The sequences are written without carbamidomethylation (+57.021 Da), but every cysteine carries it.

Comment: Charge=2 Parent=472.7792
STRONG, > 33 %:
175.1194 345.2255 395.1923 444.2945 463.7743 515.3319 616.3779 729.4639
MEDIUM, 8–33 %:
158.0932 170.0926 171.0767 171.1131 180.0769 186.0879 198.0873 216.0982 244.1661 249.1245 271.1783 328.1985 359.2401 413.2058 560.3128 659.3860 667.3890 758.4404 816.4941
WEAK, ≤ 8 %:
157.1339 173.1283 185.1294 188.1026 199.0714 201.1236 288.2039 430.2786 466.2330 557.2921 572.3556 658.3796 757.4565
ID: QSLTAVGIR
Confidence in the match: 0.99
PTMs: none | Elemental formula: C40H73N13O13 | Calculated mass: 943.5451 Da | Mass error: -1.3 ppm | Intensity explained: 71% | Protein: Aquaporin (TpAQP2, A0A348AE53) | Location: 187-195 | Neutral mass: 943.544 Da
Annotated peaks:
158.0932,y1-NH3
171.1131,internal AV
173.1283,internal SL-CO
175.1194,y1
188.1026,a2
198.0873,b2-H2O
199.0714,b2-NH3
201.1236,internal SL
216.0982,b2
271.1783,y2-NH3
288.2039,y2
328.1985,y3-NH3
345.2255,y3
413.2058,b4-NH3
444.2945,y4
463.7743,prec-H2O^2
515.3319,y5
616.3779,y6
729.4639,y7
816.4941,y8

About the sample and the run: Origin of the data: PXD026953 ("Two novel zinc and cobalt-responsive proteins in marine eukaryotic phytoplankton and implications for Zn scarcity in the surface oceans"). Proteolysis: trypsin. MS instrument: Q Exactive.